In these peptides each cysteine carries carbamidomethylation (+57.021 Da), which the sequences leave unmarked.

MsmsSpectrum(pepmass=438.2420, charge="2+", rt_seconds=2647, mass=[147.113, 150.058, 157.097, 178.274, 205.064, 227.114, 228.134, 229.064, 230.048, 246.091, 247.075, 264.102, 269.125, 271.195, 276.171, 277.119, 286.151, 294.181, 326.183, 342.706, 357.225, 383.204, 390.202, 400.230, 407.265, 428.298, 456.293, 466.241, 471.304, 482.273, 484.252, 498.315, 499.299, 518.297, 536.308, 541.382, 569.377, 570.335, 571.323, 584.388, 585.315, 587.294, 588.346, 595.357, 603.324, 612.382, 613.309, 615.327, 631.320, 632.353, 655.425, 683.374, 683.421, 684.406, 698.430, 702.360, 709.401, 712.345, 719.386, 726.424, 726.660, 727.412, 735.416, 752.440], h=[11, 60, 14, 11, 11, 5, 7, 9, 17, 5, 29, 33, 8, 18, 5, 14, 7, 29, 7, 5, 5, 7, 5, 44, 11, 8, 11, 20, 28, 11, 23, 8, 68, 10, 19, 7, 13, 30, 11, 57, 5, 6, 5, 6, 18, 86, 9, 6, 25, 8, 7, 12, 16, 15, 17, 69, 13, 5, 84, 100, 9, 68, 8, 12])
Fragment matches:
150.058,y1
264.102,y2
632.353,y5
719.386,y6
157.097,b1
400.230,b3
499.299,b4
612.382,b5
726.424,b6
246.091,y2-18
247.075,y2-17
615.327,y5-17
702.360,y6-17
383.204,b3-17
482.273,b4-17
595.357,b5-17
709.401,b6-17
471.304,a4
584.388,a5
698.430,a6
228.134,internal-IN
456.293,internal-SRVI
ID: (+43.01)-LSRVINM (90%)
Chemical formula: C36H66N12O11S; Calculated mass: 874.4695 Da; Precursor error: -0.0 ppm; Share of listed intensity explained: 58%; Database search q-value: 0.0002; Neutral mass: 874.469 Da

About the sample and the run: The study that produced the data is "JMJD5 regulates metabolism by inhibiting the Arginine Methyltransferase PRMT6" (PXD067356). Species in the dataset: Homo sapiens and Mus musculus. PAC digest on HILIC beads (KingFisher) with trypsin; nanoLC on 25 cm Aurora C18 column, 70 min gradient; Orbitrap Fusion Lumos, DIA mode (45 windows). The sample: genotype: JMJD5 wild type. Proteins were digested with trypsin. Instrument: Orbitrap Fusion Lumos; fragmentation: HCD.